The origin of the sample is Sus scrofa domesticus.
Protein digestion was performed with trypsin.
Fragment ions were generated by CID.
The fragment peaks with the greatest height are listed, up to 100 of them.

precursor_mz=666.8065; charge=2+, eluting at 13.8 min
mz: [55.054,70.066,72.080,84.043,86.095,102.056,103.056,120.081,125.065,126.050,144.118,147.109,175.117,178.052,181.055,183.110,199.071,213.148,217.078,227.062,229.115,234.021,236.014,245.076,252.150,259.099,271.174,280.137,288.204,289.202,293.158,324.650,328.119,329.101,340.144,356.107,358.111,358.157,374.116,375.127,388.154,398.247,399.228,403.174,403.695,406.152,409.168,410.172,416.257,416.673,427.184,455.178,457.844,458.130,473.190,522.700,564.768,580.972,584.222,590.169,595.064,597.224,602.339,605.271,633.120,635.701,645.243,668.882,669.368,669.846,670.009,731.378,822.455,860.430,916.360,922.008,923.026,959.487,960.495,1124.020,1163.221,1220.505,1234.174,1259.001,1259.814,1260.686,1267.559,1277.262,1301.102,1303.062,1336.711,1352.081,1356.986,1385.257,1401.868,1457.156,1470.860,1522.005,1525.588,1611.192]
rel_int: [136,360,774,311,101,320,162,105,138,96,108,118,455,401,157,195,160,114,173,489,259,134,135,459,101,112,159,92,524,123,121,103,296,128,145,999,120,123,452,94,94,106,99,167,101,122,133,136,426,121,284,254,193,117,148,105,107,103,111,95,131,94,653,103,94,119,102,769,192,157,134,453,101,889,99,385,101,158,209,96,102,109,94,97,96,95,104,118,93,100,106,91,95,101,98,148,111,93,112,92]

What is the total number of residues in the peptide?
Peptide length = 10 residues.

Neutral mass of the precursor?
Result 1331.598 Da; calc: (m/z − 1.00728) × 2.

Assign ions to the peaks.
175.117 y1, 288.204 y2, 416.257 y3, 602.339 y4, 731.378 y5, 860.430 y6, 959.487 y7, 245.076 b2, 374.116 b3, 473.190 b4, 271.174 y2-NH3, 398.247 y3-H2O, 399.228 y3-NH3, 227.062 b2-H2O, 356.107 b3-H2O, 455.178 b4-H2O, 584.222 b5-H2O, 102.056 a1, 217.078 a2, 229.115 int. EV, 358.157 int. EVE, 72.080 imm. V, 84.043 imm. E-H2O, 86.095 imm. L/I

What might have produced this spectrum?
EDEVEEWQLR
Reliability: 99%

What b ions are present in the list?
b2, b3 and b4.